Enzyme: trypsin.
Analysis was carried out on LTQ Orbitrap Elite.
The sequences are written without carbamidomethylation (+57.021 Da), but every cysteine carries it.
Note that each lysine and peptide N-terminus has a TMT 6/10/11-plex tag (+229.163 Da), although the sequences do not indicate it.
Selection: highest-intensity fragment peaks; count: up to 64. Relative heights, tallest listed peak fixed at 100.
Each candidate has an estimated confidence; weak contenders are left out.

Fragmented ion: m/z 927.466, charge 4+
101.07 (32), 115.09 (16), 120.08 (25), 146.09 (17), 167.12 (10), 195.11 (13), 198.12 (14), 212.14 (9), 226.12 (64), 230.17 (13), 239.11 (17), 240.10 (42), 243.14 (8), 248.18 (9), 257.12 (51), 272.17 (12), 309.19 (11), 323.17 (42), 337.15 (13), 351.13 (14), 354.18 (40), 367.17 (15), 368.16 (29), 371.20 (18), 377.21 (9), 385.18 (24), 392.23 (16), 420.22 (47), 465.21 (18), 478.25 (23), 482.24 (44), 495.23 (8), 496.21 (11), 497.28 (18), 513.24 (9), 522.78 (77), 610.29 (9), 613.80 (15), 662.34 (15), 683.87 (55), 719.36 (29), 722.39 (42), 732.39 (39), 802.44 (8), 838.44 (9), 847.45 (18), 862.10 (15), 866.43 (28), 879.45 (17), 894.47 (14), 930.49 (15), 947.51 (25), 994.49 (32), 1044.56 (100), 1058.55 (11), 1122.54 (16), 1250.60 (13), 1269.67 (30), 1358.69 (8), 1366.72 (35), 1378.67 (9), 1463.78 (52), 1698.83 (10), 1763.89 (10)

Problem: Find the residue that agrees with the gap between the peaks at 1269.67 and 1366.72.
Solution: A difference of 97.05 is observed; it matches proline (P), residue mass 97.05.

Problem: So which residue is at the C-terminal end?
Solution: Arginine [R].

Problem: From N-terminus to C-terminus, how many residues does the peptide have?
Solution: 30 residues in total.

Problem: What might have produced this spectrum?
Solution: {"M[Oxidation]TPSGFQQQQQQQPQQQPPPQPPQPQPQPR": 0.99}

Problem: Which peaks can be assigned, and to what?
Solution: 101.07 imm Q; 120.08 imm F; 167.12 int. PP-CO; 195.11 int. PP; 198.12 int. QP-CO; 226.12 int. QP; 230.17 whole tag; 257.12 int. QQ; 272.17 y(2); 323.17 int. QPP; 354.18 int. QQP; 377.21 b(1); 385.18 int. QQQ; 420.22 int. QPPP; 478.25 b(2); 482.24 int. QQQP; 497.28 y(4); 513.24 int. QQQQ; 522.78 y(9)++; 662.34 b(4); 683.87 y(12)++; 719.36 b(5); 722.39 y(6); 732.39 y(13)++; 866.43 b(6); 930.49 y(8)-NH3; 947.51 y(8); 994.49 b(7); 1044.56 y(9); 1058.55 b(8)-CH4SO; 1122.54 b(8); 1250.60 b(9); 1269.67 y(11); 1366.72 y(12); 1378.67 b(10); 1463.78 y(13); 1698.83 b(13)-CH4SO

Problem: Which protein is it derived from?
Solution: Myocyte-specific enhancer factor 2A (Mef2a, Q2MJT0), residues 406 to 435 (other genes whose proteins hold it: 1).

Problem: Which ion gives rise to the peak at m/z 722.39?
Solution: The peak at m/z 722.39 is assigned to y(6), which represents the last 6 residues (PQPQPR), charge 1+.

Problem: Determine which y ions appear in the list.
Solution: y2, y4, y6, y8, y9, y11, y12 and y13.